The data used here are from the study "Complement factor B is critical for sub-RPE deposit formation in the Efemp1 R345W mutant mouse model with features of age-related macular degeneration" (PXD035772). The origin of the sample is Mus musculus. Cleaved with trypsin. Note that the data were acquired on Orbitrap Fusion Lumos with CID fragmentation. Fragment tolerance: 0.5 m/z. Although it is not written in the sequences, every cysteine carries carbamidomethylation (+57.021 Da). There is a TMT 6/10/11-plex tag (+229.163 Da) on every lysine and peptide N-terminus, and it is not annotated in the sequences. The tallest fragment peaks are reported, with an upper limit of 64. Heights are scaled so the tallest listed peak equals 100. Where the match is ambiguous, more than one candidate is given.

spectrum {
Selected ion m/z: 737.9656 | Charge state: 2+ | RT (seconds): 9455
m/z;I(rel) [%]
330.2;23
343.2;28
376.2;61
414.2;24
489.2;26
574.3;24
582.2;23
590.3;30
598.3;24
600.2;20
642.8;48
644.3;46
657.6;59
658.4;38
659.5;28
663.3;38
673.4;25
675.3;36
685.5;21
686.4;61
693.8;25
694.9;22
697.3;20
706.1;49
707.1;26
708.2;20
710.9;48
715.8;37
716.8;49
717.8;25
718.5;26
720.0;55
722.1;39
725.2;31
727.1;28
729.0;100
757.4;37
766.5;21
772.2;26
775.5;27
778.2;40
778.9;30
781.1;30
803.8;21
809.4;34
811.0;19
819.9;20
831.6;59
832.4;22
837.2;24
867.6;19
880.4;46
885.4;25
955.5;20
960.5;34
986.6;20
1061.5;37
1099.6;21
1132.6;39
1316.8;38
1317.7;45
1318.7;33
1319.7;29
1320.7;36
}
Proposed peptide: LATELQTLK [very strong, 99%]
Formula: C61[13C]8H121N13[15N]2O19; Calculated mass: 1473.9172 Da; Error: -0.4 ppm; Bonds covered: 8 of 8; Species: Mus musculus
Interpreted peaks: y1 (376.2), y2 (489.2), y3 (590.3), y4 (718.5), y5 (831.6), y6 (960.5), y7 (1061.5), y8 (1132.6), b1 (343.2), b2 (414.2), b4 (644.3), b5 (757.4), b6 (885.4), b7 (986.6), b8 (1099.6), p-H2O++ (729.0), y5 M+1 (832.4)